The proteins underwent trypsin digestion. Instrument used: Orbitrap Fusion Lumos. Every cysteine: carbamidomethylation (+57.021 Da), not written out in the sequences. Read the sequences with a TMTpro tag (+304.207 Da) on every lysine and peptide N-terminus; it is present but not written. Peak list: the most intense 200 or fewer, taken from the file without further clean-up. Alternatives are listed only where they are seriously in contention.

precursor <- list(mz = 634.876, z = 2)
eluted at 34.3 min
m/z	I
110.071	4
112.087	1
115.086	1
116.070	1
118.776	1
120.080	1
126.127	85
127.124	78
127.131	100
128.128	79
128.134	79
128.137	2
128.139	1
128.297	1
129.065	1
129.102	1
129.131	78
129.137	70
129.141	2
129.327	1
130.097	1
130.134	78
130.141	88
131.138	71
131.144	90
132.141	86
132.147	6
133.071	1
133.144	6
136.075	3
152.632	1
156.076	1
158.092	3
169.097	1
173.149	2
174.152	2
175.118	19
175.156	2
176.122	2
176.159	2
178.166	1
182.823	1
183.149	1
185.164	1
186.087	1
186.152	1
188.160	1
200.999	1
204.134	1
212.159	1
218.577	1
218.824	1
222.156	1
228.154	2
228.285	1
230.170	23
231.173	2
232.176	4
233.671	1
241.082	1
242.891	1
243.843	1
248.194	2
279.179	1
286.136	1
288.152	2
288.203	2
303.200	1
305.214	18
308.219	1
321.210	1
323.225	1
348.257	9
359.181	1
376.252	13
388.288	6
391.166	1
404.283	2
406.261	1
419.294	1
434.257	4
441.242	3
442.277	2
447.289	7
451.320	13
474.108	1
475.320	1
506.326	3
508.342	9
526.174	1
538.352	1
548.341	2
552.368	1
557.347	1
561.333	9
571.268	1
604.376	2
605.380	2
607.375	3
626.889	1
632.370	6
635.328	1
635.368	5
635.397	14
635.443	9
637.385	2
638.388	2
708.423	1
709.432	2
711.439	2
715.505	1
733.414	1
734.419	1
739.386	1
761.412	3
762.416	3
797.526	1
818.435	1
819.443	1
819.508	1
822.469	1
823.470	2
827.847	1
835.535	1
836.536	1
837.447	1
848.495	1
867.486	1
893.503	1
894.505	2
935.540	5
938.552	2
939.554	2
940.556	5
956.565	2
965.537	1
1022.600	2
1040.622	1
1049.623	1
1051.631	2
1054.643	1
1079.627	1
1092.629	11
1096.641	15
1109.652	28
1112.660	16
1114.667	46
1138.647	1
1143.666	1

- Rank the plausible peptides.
  AANAEGK
How sure: 99%
Next best: n/a

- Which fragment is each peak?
  126.13 is tag reporter, 127.12 is tag reporter, 127.13 is tag reporter, 128.13 is tag reporter, 128.13 is tag reporter, 128.14 is tag reporter, 128.14 is tag reporter, 129.13 is tag reporter, 129.14 is tag reporter, 129.14 is tag reporter, 130.13 is tag reporter, 130.14 is tag reporter, 131.14 is tag reporter, 131.14 is tag reporter, 132.14 is tag reporter, 132.15 is tag reporter, 133.14 is tag reporter, 305.21 is tag ion, 348.26 is a1, 376.25 is b1, 419.29 is a2, 447.29 is b2, 451.32 is y1, 508.34 is y2, 561.33 is b3, 604.38 is a4, 632.37 is b4, 637.39 is y3, 708.42 is y4, 733.41 is a5, 761.41 is b5, 818.44 is b6, 822.47 is y5, 893.50 is y6

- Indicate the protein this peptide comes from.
  Deoxynucleotidyltransferase terminal-interacting protein 2 (Dnttip2, Q8R2M2), residues 742 to 748.

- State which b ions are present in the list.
  b1, b2, b3, b4, b5 and b6.

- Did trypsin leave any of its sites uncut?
  No missed cleavages.